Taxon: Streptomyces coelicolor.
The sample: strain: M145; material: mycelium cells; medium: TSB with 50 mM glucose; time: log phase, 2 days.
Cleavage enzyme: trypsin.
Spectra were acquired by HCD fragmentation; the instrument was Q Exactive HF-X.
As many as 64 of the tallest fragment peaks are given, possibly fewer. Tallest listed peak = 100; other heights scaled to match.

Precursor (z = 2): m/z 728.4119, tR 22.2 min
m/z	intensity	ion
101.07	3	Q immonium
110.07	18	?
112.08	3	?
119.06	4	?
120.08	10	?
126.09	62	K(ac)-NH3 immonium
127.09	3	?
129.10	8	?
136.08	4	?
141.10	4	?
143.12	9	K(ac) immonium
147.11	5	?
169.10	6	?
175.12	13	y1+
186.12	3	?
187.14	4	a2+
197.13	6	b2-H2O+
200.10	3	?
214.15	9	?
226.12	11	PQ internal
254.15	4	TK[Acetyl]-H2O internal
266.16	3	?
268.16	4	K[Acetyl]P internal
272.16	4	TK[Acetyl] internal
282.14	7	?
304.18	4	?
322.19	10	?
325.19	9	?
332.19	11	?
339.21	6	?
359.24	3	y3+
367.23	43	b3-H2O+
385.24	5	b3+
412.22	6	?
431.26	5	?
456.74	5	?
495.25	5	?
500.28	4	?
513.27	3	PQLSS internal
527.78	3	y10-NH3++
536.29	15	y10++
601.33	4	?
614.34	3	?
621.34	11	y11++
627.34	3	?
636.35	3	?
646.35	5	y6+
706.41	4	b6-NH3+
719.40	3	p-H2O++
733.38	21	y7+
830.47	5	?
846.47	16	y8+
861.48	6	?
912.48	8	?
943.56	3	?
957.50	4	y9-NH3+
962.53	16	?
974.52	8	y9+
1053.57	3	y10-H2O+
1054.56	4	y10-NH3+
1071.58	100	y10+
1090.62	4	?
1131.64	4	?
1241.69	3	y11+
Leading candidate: LTK[Acetyl]PQLSSAELAR (99%)
Chemical formula: C63H110N18O21
Precursor mass error: -0.0 ppm
Explained intensity: 64%
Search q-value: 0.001